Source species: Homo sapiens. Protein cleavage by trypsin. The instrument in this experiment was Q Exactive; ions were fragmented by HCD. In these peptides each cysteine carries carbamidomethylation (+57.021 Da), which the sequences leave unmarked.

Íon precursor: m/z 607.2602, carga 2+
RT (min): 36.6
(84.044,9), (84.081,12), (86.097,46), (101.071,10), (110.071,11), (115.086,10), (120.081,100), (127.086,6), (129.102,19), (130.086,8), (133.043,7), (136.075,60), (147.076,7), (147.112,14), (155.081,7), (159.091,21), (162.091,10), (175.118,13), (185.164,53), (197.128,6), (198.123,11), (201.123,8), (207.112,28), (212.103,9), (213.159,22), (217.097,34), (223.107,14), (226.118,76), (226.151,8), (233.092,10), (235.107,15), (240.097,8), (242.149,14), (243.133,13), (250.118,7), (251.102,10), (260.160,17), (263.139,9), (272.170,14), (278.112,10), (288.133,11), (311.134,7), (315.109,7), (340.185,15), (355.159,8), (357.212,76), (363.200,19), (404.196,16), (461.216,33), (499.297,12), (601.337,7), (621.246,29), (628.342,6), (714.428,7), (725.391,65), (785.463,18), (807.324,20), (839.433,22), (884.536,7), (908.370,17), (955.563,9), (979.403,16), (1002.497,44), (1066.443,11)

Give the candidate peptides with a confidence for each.
FSATWCGPCK
How sure: 99%
Lower-ranked matches: n/a

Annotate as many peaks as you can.
120.081 -> immonium F; 217.097 -> b2-H2O+; 461.216 -> y4+; 621.246 -> y5+; 207.112 -> a2+; 159.091 -> immonium W; 807.324 -> y6+; 129.102 -> y1-H2O+; 908.370 -> y7+; 404.196 -> y3+; 979.403 -> y8+; 235.107 -> b2+; 147.112 -> y1+; 84.081 -> immonium K-NH3; 288.133 -> b3-H2O+; 1066.443 -> y9+; 130.086 -> y1-NH3+; 315.109 -> internal CGP; 133.043 -> immonium C(cam)

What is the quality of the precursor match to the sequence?
The error is +0.2 ppm relative to the theoretical m/z of 607.2601.

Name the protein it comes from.
Thioredoxin (TXN, P10599), residues 27 to 36.